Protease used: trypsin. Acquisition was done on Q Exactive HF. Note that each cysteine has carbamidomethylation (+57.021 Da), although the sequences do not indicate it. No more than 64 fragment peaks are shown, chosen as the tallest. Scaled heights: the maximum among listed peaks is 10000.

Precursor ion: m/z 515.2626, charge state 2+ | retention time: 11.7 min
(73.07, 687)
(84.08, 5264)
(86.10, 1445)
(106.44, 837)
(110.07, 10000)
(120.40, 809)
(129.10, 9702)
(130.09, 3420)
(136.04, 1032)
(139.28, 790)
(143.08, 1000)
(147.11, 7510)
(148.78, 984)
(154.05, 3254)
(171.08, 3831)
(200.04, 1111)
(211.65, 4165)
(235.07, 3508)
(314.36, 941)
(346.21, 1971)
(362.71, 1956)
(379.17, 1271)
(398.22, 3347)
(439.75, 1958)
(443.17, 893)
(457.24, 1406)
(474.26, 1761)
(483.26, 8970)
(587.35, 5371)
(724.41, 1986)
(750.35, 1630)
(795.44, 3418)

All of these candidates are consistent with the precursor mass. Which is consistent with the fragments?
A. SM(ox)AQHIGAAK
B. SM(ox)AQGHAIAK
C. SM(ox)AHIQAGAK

SM(ox)AHIQAGAK (C). Matches (b and y ions) = 7 for A, 6 for B and 10 for C.

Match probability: 0.99
Fragment annotation:
immonium H 110.07
y1-H2O 129.10
parent-CH4SO(2+) 483.26
y1 147.11
y6 587.35
immonium K-NH3 84.08
b2-CH4SO 171.08
b2 235.07
y1-NH3 130.09
y8 795.44
y8(2+) 398.22
y7 724.41
y4 346.21
y7(2+) 362.71
y5 474.26
immonium L/I 86.10
y5-NH3 457.24
b4-CH4SO 379.17
b4 443.17